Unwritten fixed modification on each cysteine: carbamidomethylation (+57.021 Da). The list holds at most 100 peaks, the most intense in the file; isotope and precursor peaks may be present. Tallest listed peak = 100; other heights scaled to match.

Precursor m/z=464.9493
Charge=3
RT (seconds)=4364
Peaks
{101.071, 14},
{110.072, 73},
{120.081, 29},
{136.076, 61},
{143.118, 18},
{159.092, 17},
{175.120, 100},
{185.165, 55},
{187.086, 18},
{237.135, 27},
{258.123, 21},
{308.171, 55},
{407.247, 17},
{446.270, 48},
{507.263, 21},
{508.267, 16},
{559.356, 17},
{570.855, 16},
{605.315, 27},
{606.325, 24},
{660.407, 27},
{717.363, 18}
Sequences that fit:
* GIHQALITLTAVR - firm, 99%
Elemental formula: C62H109N19O17 | Calculated mass: 1391.8249 Da | Precursor error: +0.9 ppm | Share of listed intensity explained: 52% | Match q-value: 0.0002
Peak annotations: 175.120 y1, 110.072 immonium H, 308.171 b3, 446.270 y4, 660.407 y6, 507.263 b5, 143.118 a2, 559.356 y5, 101.071 immonium Q

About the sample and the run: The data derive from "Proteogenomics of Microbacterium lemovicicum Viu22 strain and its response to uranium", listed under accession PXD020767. Derived from Microbacterium sp. LEw-1055. Conditions of this sample: strain: Viu22. Digestion was done with trypsin. The mass spectrometer used for acquisition was Q Exactive HF.